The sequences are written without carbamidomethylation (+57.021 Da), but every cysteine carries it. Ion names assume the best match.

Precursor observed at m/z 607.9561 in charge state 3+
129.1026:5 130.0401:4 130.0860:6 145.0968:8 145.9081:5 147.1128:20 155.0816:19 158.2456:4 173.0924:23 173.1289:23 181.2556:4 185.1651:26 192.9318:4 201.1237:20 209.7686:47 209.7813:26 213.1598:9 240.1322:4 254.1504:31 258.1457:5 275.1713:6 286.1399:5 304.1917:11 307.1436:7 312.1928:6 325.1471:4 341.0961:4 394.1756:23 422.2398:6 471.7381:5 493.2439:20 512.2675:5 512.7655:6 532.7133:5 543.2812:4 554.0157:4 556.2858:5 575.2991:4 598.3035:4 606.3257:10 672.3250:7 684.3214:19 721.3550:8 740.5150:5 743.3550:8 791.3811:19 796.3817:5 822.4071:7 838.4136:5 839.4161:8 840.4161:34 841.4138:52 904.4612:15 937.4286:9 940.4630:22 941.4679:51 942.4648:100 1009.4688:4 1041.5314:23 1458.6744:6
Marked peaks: 185.1651 a2, 394.1756 y3, 147.1128 y1, 493.2439 y4, 606.3257 y5, 937.4286 y8, 213.1598 b2, 721.3550 y6, 743.3550 b8, 307.1436 y2, 672.3250 b7, 822.4071 y7, 130.0860 y1-NH3, 258.1457 int. LGS, 796.3817 b9-H2O, 129.1026 y1-H2O, 543.2812 b6, 240.1322 int. LGS-H2O
Peptide: VLGSDAEAAADTDIVSCK - very high, 99%
Modifications: only the fixed ones | Formula: C74H124N20O31S | Calculated mass: 1820.8462 Da | Precursor error: +0.1 ppm | Matched intensity: 22% | Bond coverage: 12 of 17 | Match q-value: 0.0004 | From protein: Acetazolamide conferring resistance protein zam (zam, Q46363) | Residues: 198-215 | Organism: Synechocystis sp. | Observed mass: 1820.846 Da | Residues the ladder does not order: V1-L2, G3-A6

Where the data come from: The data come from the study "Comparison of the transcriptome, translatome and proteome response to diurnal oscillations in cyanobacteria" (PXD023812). The sample is from Synechocystis sp. PCC 6803 substr. GT-I. Conditions of this sample: strain: PCC 6803 substrain GT-I; material: cells; medium: BG-11; setting: turbidostat photobioreactor, artificial day-night light regime, 7% CO2. Digest: trypsin. Instrument: Q Exactive HF, HCD.